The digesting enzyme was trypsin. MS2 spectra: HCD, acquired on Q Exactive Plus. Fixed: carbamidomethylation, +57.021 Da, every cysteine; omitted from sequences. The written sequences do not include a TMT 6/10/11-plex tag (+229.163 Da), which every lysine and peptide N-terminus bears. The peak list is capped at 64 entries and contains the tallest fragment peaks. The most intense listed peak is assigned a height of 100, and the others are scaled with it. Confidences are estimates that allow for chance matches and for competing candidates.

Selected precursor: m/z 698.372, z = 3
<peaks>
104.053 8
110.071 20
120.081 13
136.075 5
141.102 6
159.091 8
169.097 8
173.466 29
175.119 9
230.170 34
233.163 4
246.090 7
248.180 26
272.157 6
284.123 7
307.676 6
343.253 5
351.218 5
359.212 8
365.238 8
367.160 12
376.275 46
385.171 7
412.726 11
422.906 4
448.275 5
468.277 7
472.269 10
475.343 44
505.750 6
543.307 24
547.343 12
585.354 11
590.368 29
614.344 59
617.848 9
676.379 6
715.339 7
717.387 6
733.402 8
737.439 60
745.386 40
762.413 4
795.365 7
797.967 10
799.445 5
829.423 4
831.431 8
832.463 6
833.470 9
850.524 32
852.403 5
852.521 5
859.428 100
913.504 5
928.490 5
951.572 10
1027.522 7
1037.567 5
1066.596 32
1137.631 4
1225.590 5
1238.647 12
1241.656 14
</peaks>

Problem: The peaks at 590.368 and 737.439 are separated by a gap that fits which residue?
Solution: Here the gap is 147.071, a match for phenylalanine (F) with its residue mass of 147.068.

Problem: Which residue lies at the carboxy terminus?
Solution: Lysine (K).

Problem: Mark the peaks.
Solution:
mz,ion
376.275,y1+
475.343,y2+
590.368,y3+
737.439,y4+
850.524,y5+
951.572,y6+
1066.596,y7+
1137.631,y8+
617.848,y9++
472.269,b2+
543.307,b3+
614.344,b4+
745.386,b5+
859.428,b6+
1027.522,b8+
1225.590,b10-H2O+
717.387,a5+
831.431,a6+
141.102,PA-CO internal
169.097,PA internal
246.090,MN internal
284.123,PAN[+0.9840] internal
385.171,PAN[+0.9840]T internal
104.053,M immonium
120.081,F immonium
230.170,intact tag

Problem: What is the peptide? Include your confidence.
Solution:
1) NQAAMNPAN[+0.9840]TIFDVK (99%)

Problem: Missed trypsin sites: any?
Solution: No.